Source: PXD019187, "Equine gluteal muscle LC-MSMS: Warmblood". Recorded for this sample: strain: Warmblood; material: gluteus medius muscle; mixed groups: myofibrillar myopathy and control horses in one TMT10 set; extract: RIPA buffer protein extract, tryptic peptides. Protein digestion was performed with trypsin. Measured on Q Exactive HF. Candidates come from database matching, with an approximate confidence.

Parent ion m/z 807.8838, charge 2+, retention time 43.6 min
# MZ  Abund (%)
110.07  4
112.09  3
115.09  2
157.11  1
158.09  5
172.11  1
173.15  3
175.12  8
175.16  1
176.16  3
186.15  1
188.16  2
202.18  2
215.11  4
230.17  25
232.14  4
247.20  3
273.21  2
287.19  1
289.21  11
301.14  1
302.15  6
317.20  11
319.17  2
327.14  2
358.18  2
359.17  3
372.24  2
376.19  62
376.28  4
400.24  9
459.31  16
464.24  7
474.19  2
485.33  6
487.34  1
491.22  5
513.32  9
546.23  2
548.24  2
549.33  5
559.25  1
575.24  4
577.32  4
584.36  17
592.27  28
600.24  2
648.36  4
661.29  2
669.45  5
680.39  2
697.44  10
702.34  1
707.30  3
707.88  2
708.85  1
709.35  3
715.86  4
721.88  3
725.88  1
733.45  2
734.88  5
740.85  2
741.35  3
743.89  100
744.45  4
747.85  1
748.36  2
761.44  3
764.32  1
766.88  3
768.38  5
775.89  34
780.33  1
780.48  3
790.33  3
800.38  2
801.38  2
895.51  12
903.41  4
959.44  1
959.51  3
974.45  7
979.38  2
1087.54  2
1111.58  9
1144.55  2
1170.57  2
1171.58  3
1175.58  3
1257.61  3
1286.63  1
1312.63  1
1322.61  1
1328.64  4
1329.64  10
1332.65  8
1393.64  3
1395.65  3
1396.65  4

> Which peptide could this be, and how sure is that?
1) [TMT6plex]-SM[Oxidation]IALM[Oxidation]DTDGSGR | confident, 99%

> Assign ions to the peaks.
* 112.09 = immonium R-NH3
* 157.11 = y1-H2O
* 158.09 = y1-NH3
* 175.12 = y1
* 215.11 = y2-NH3
* 230.17 = intact tag
* 232.14 = y2
* 289.21 = a1
* 302.15 = y3-NH3
* 317.20 = b1
* 319.17 = y3
* 358.18 = y4-H2O
* 359.17 = y4-NH3
* 376.19 = y4
* 400.24 = b2-CH4SO
* 464.24 = b2
* 474.19 = y5-NH3
* 491.22 = y5
* 513.32 = b3-CH4SO
* 549.33 = a3
* 575.24 = y6-NH3
* 577.32 = b3
* 584.36 = b4-CH4SO
* 592.27 = y6
* 648.36 = b4
* 697.44 = b5-CH4SO
* 707.30 = y7
* 733.45 = a5
* 761.44 = b5
* 775.89 = p-CH4SO 2+
* 790.33 = y8-CH4SO
* 903.41 = y9-CH4SO
* 959.51 = b7-CH4SO
* 974.45 = y10-CH4SO
* 1087.54 = y11-CH4SO
* 1175.58 = b9-CH4SO

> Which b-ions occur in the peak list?
b1, b2, b3, b4 and b5.

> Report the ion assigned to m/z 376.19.
That peak, m/z 376.19, is y4: the last 4 residues (GSGR), charge 1+.

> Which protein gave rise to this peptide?
Calpain-3 (CAPN3, A0A5F5Q268), residues 699 to 711.

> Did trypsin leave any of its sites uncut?
None were missed.